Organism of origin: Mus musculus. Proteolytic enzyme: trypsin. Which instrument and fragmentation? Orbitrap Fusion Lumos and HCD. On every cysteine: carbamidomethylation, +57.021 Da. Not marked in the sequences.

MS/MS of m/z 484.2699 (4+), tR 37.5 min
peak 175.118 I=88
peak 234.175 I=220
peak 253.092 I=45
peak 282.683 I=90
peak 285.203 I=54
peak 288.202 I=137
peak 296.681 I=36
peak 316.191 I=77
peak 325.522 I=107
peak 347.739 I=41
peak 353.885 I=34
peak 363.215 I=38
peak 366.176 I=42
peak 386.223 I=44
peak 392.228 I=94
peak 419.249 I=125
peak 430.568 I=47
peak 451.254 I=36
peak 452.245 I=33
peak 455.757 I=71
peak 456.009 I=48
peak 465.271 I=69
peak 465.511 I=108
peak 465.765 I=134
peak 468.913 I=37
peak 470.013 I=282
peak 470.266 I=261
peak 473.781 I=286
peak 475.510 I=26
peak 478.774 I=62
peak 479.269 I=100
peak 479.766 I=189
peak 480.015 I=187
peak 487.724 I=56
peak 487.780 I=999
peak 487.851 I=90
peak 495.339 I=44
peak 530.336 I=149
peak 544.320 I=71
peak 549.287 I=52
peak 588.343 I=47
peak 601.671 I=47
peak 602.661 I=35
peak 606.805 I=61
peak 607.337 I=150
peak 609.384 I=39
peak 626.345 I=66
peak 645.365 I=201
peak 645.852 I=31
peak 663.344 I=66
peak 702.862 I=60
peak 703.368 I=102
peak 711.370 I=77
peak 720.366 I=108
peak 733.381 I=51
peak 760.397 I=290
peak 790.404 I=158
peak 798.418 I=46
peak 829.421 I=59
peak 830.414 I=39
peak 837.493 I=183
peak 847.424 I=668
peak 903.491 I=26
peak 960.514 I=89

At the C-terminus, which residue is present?
R (arginine).

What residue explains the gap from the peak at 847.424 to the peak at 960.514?
The distance between the peaks is 113.090, which fits the residue mass of leucine or isoleucine (L/I), 113.084.

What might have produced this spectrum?
RKPLNIDHLSDDK(+114.04)LR [0.99]

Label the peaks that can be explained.
175.118 y1
288.202 y2
530.336 y3
645.365 y4
760.397 y5
847.424 y6
960.514 y7
549.287 y8 2+
606.805 y9 2+
663.344 y10 2+
720.366 y11 2+
285.203 b2
495.339 b4
609.384 b5
837.493 b7
419.249 b7 2+
487.780 b8 2+
325.522 b8 3+
544.320 b9 2+
363.215 b9 3+
392.228 b10 3+
430.568 b11 3+
702.862 b12 2+
468.913 b12 3+
829.421 y6-H2O
296.681 b5-NH3 2+
478.774 b8-H2O 2+
479.269 b8-NH3 2+
479.766 precursor-H2O 4+
480.015 precursor-NH3 4+
253.092 int DH
366.176 int IDH
703.368 b12 2+ M+1

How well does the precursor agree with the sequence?
Theoretical m/z = 484.2696, thus error = +0.6 ppm.